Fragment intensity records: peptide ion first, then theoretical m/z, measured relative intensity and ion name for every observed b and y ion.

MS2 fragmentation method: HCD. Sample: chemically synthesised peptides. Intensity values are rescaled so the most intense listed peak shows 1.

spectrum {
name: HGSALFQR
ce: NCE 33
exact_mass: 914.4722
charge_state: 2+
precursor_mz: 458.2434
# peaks
175.119: 0.300 [y1]; 195.088: 0.380 [b2]; 282.120: 0.040 [b3]; 303.178: 0.030 [y2]; 353.157: 0.030 [b4]; 450.246: 0.060 [y3]
466.241: 0.070 [b5]; 563.330: 0.060 [y4]; 613.309: 0.030 [b6]; 634.367: 0.100 [y5]; 721.399: 0.350 [y6]; 741.368: 0.010 [b7]
778.421: 1.000 [y7]
}

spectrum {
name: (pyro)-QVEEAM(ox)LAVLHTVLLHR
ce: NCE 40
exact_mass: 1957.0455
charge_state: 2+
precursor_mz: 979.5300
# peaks
175.119: 0.590 [y1]; 211.108: 0.210 [b2]; 312.178: 0.320 [y2]; 340.150: 0.560 [b3]; 425.262: 0.220 [y3]; 469.193: 0.880 [b4]
538.346: 0.220 [y4]; 540.230: 1.000 [b5]; 637.414: 0.220 [y5]; 687.265: 0.500 [b6]; 738.462: 0.570 [y6]; 800.349: 0.110 [b7]
875.521: 0.980 [y7]; 988.605: 0.900 [y8]; 1087.673: 0.880 [y9]; 1158.711: 0.860 [y10]; 1271.795: 0.460 [y11]
}

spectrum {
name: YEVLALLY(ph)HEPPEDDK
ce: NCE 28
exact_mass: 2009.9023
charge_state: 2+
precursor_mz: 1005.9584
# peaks
262.140: 0.160 [y2]; 293.113: 0.510 [b2]; 392.182: 0.370 [b3]; 505.266: 0.270 [b4]; 576.303: 0.150 [b5]; 689.387: 0.130 [b6]
700.315: 1.000 [y6]; 810.371: 0.240 [y13 2+]; 859.905: 0.360 [y14 2+]; 966.416: 0.110 [y8]; 1045.501: 0.090 [b8]; 1182.559: 0.120 [b9]
1209.446: 0.360 [y9]; 1311.602: 0.450 [b10]; 1322.530: 0.320 [y10]; 1435.614: 0.350 [y11]; 1506.651: 0.140 [y12]
}

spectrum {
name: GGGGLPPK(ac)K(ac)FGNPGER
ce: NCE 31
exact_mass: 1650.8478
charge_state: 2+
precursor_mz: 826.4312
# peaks
175.119: 0.010 [y1]; 229.093: 0.050 [b4]; 342.177: 0.030 [b5]; 458.236: 0.040 [y4]; 558.793: 0.010 [y9 2+]; 572.279: 0.020 [y5]
607.320: 0.110 [y10 2+]; 629.300: 0.040 [y6]; 655.846: 1.000 [y11 2+]; 776.369: 0.050 [y7]; 946.474: 0.050 [y8]; 1116.580: 0.020 [y9]
1213.632: 0.080 [y10]; 1310.685: 0.280 [y11]
}

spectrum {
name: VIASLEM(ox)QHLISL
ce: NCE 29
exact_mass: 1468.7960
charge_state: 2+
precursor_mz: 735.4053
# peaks
132.102: 0.060 [y1]; 213.160: 1.000 [b2]; 219.134: 0.390 [y2]; 284.197: 0.270 [b3]; 332.218: 0.030 [y3]; 371.229: 0.130 [b4]
484.313: 0.030 [b5]; 513.258: 0.080 [b9 2+]; 550.294: 0.020 [y9 2+]; 569.800: 0.080 [b10 2+]; 582.361: 0.090 [y5]; 593.810: 0.010 [y10 2+]
613.356: 0.020 [b6]; 626.342: 0.020 [b11 2+]; 629.329: 0.020 [y11 2+]; 669.858: 0.020 [b12 2+]; 710.420: 0.020 [y6]; 857.455: 0.100 [y7]
888.450: 0.010 [b8]; 986.498: 0.180 [y8]; 1025.508: 0.040 [b9]; 1099.582: 0.080 [y9]; 1138.593: 0.100 [b10]; 1186.614: 0.210 [y10]
1251.677: 0.090 [b11]; 1257.651: 0.430 [y11]; 1370.735: 0.020 [y12]
}

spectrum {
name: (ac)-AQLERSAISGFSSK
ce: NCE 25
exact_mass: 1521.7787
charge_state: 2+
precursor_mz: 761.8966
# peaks
147.113: 0.510 [y1]; 234.145: 0.840 [y2]; 242.114: 0.400 [b2]; 321.177: 0.970 [y3]; 355.198: 0.210 [b3]; 399.709: 0.050 [b7 2+]
456.251: 0.130 [b8 2+]; 468.245: 0.200 [y4]; 484.240: 0.080 [b4]; 499.767: 0.080 [b9 2+]; 520.280: 0.530 [y10 2+]; 525.267: 0.500 [y5]
528.278: 0.030 [b10 2+]; 584.801: 0.040 [y11 2+]; 601.812: 0.040 [b11 2+]; 612.299: 1.000 [y6]; 640.341: 0.170 [b5]; 641.344: 0.120 [y12 2+]
645.328: 0.080 [b12 2+]; 705.373: 0.270 [y13 2+]; 725.383: 0.230 [y7]; 727.373: 0.100 [b6]; 796.420: 0.130 [y8]; 798.410: 0.360 [b7]
911.495: 1.000 [b8]; 998.527: 0.360 [b9]; 1039.553: 0.110 [y10]; 1055.548: 0.420 [b10]; 1168.596: 0.080 [y11]; 1202.616: 0.570 [b11]
1281.680: 0.060 [y12]; 1289.648: 0.450 [b12]; 1376.680: 0.350 [b13]
}

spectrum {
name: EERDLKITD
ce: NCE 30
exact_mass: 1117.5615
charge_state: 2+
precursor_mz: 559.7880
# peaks
134.045: 0.070 [y1]; 235.092: 1.000 [y2]; 348.177: 0.100 [y3]; 386.203: 0.130 [b6 2+]; 415.194: 0.020 [b3]; 430.745: 0.050 [y7 2+]
442.745: 0.560 [b7 2+]; 476.271: 0.050 [y4]; 493.269: 0.530 [b8 2+]; 495.267: 0.220 [y8 2+]; 530.221: 0.150 [b4]; 589.356: 0.060 [y5]
643.305: 0.190 [b5]; 771.400: 0.740 [b6]; 884.484: 0.470 [b7]
}

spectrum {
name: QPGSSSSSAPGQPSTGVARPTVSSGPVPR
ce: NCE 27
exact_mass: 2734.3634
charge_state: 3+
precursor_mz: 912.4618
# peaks
283.140: 0.020 [b3]; 612.346: 0.020 [y6]; 690.391: 0.020 [y14 2+]; 784.431: 0.010 [y16 2+]; 789.337: 0.020 [b9]; 832.958: 0.380 [y17 2+]
896.987: 0.020 [y18 2+]; 925.498: 0.040 [y19 2+]; 974.024: 1.000 [y20 2+]; 996.547: 0.020 [y10]; 1009.543: 0.190 [y21 2+]; 1053.059: 0.160 [y22 2+]
1096.575: 0.130 [y23 2+]; 1140.091: 0.120 [y24 2+]; 1183.607: 0.050 [y25 2+]; 1227.123: 0.020 [y26 2+]; 1255.633: 0.060 [y27 2+]
}

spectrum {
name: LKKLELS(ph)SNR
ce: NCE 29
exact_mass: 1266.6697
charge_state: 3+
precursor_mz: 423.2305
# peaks
175.119: 1.000 [y1]; 242.186: 0.450 [b2]; 289.162: 0.140 [y2]; 306.708: 0.100 [b5 2+]; 363.250: 0.170 [b6 2+]; 370.281: 0.270 [b3]
376.194: 0.950 [y3]; 513.753: 0.660 [y8 2+]; 543.192: 0.430 [y4]; 547.286: 0.210 [b9 2+]; 577.800: 0.690 [y9 2+]; 612.408: 0.540 [b5]
898.403: 0.210 [y7]
}

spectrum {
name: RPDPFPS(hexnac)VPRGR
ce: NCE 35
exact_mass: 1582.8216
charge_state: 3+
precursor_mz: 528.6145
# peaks
175.119: 0.070 [y1]; 232.140: 0.010 [y2]; 254.161: 0.140 [b2]; 369.188: 1.000 [b3]; 466.241: 0.010 [b4]; 485.294: 0.070 [y4]
486.267: 0.040 [y7 2+]; 584.363: 0.010 [y5]; 608.328: 0.250 [y9 2+]; 714.367: 0.040 [y11 2+]; 971.527: 0.050 [y7]
}